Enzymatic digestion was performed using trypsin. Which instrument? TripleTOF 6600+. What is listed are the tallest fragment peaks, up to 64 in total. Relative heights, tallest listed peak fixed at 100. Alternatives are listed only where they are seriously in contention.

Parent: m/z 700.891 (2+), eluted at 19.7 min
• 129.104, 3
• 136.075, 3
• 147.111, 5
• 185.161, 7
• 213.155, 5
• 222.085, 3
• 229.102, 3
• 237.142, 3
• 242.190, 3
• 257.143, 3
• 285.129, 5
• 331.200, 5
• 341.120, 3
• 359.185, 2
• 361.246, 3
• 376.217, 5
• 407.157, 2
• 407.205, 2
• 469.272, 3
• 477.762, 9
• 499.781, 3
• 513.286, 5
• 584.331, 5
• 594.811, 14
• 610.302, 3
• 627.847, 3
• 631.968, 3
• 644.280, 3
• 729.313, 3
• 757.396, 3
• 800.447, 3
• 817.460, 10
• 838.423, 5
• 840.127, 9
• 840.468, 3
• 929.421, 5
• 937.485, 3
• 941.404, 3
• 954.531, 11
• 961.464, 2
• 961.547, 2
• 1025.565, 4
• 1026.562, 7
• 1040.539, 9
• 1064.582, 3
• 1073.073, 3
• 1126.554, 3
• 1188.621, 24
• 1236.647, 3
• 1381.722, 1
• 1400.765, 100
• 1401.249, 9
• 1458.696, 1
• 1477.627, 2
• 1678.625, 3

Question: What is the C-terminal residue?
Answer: It is lysine (K).

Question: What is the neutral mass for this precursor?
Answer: 1399.767 Da, i.e. (m/z − 1.00728) × 2.

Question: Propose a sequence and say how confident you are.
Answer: VIYAHDIEVTLK (firm)

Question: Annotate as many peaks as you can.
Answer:
147.111  y1
361.246  y3
817.460  y7
954.531  y8
477.762  y8 2+
1025.565  y9
513.286  y9 2+
1188.621  y10
594.811  y10 2+
376.217  b3
584.331  b5
1040.539  b9
627.847  b11 2+
129.104  y1-H2O
800.447  y7-NH3
937.485  y8-NH3
1236.647  b11-H2O
136.075  imm Y

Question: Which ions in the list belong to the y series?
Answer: y1, y3, y7, y8, y9 and y10.